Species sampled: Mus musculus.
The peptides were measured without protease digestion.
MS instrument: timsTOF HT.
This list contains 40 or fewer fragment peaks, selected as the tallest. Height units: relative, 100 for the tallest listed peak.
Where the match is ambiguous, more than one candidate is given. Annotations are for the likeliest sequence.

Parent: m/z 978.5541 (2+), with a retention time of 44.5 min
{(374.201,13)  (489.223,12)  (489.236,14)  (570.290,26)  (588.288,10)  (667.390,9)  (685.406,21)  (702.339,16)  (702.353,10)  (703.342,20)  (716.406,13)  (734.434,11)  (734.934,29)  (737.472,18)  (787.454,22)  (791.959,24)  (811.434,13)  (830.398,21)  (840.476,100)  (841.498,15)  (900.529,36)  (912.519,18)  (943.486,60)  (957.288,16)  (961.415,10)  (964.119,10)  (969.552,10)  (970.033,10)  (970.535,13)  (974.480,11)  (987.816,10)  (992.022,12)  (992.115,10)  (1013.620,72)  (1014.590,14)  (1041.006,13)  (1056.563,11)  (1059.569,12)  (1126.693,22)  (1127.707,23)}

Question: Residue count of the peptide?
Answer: Peptide length = 17 residues.

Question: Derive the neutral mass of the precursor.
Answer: 1955.094 Da, the result of (m/z minus 1.00728) times 2.

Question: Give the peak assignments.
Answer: b3 (374.201), y4 (489.236), y5-H2O (570.290), y5 (588.288), y6 (702.339), b6 (716.406), b13++ (734.434), b7 (787.454), b14++ (791.959), y7 (830.398), y15++ (840.476), b8 (900.529), b16++ (912.519), y8 (943.486), prec-H2O++ (969.552), prec-NH3++ (970.033), prec-NH3++ M+1 (970.535), b9 (1013.620), y9 (1056.563), b10 (1126.693)

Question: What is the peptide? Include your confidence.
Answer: YIPSRVALILQNVDLQN 0.99

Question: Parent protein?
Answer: 1,4-alpha-glucan-branching enzyme (Gbe1, Q9D6Y9), residues 686 to 702.